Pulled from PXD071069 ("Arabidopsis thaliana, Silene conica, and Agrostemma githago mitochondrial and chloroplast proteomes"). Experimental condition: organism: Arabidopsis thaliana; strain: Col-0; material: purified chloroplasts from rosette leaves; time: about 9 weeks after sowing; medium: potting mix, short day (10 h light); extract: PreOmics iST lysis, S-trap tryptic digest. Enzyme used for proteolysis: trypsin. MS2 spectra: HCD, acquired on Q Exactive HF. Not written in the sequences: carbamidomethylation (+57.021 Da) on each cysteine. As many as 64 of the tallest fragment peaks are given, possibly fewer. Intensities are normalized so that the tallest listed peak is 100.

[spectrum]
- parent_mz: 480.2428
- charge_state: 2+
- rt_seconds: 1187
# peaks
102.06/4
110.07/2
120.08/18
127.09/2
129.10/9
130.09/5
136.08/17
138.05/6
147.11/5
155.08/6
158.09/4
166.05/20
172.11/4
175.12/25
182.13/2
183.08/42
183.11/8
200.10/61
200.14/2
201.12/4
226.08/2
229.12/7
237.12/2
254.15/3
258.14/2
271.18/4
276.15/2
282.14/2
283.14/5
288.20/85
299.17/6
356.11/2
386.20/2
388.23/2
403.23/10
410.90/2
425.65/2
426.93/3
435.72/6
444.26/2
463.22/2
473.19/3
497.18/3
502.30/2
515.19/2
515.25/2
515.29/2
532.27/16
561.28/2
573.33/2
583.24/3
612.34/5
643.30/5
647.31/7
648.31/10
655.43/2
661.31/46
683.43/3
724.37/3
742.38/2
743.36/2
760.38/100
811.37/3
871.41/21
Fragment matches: 175.12 (y1 +R), 288.20 (y2 +L), 403.23 (y3 +D), 532.27 (y4 +E), 661.31 (y5 +E), 760.38 (y6 +V), 200.10 (b2 +AQ), 299.17 (b3 +V), 158.09 (y1-NH3), 386.20 (y3-NH3), 515.25 (y4-NH3), 643.30 (y5-H2O), 742.38 (y6-H2O), 743.36 (y6-NH3), 871.41 (y7-NH3), 435.72 (y7-H2O(2+)), 183.08 (b2-NH3), 282.14 (b3-NH3), 172.11 (a2), 271.18 (a3), 201.12 (int VE-CO), 229.12 (int VE), 473.19 (int VEED), 102.06 (imm(E))
Top candidate: AQVEEDLR
Reliability: confident
Explained intensity: 72%
Bonds covered: 6 of 7
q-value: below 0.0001
Residues whose order the peaks leave open: A1-Q2